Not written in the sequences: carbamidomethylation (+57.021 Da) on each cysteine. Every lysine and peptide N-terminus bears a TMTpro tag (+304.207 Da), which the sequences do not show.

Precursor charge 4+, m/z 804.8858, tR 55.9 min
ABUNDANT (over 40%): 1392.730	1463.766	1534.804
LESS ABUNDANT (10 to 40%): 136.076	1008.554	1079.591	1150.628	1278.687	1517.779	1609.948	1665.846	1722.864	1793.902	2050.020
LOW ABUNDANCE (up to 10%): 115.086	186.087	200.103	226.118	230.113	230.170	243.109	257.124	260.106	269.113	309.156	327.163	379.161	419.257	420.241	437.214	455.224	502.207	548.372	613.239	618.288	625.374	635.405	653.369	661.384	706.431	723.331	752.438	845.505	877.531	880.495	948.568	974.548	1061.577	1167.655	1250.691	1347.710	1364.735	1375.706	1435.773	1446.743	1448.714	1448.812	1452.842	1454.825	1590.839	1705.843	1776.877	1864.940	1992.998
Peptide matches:
  NPHVQQAAQNAAMGAAQGAMNQPQTQYS - 0.99
Chemical formula: C127[13C]7H211N41[15N]2O45S2
Mass error: -0.6 ppm
Bonds covered: 19 of 27
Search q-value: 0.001
Neutral mass: 3215.514 Da
Peptide ends: one end was not made by the enzyme
Matched peaks: 269.113: y2 | 723.331: y6 | 419.257: b1 | 653.369: b3 | 752.438: b4 | 880.495: b5 | 1008.554: b6 | 1079.591: b7 | 1150.628: b8 | 1278.687: b9 | 1392.730: b10 | 1463.766: b11 | 1534.804: b12 | 1665.846: b13 | 1722.864: b14 | 1793.902: b15 | 1864.940: b16 | 1992.998: b17 | 2050.020: b18 | 379.161: y3-H2O | 1061.577: b7-H2O | 1375.706: b10-NH3 | 1446.743: b11-NH3 | 1517.779: b12-NH3 | 1705.843: b14-NH3 | 1776.877: b15-NH3 | 625.374: a3 | 1250.691: a9 | 1364.735: a10 | 1435.773: a11 | 186.087: internal NA | 200.103: internal QA | 226.118: internal QP | 230.113: internal QT | 243.109: internal QN | 257.124: internal QQ | 260.106: internal AMG | 455.224: internal QPQT | 618.288: internal PQTQY | 136.076: immonium Y

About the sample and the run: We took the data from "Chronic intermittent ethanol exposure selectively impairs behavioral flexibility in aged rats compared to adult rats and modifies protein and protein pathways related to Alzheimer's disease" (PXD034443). The sample was obtained from Rattus norvegicus. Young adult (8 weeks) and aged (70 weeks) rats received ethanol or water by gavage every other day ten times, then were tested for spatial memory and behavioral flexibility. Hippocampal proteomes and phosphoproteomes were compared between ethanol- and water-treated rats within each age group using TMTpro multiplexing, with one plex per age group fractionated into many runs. Conditions of this sample: material: hippocampus; time: young adult (8 weeks old at start); tmt mix: ethanol gavage and water gavage rats; fraction: 23. Protease used: trypsin. Recorded on Q Exactive HF.